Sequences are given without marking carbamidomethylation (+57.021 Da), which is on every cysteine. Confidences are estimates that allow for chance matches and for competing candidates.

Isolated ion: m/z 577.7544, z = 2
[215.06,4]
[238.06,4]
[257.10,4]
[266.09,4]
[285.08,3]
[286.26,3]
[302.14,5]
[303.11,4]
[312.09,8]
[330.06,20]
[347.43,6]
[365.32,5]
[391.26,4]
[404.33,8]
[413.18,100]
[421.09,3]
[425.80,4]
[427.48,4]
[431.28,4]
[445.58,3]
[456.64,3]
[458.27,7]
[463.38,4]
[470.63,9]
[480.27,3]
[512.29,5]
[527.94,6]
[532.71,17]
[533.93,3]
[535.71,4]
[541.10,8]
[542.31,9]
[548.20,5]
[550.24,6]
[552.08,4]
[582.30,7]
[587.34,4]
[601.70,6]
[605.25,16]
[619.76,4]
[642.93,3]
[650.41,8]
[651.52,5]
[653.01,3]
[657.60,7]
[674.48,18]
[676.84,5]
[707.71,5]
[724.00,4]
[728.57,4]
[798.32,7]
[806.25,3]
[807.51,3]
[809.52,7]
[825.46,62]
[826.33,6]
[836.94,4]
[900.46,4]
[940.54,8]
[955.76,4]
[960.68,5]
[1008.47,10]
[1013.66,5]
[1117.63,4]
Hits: {"(+27.99)-DADPDTFFAK": 0.80}
Observed mass: 1153.494 Da
Annotation:
b2+ 215.06
a3+ 302.14
b3-H2O+ 312.09
b3+ 330.06
y3+ 365.32
y7-H2O++ 404.33
y7++ 413.18
y8++ 470.63
y4+ 512.29
b5+ 542.31
y7-H2O+ 807.51
y7+ 825.46
y7+ isotope 826.33
y8+ 940.54
b9+ 1008.47

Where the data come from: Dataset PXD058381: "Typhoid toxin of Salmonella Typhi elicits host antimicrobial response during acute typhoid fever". Sampled organism(s): Homo sapiens. Recorded for this sample: material: blood plasma, immunodepleted of 14 abundant proteins. Protease: trypsin. Instrument: LTQ Orbitrap Elite, CID. Expect fragment mass errors of up to 0.5 m/z.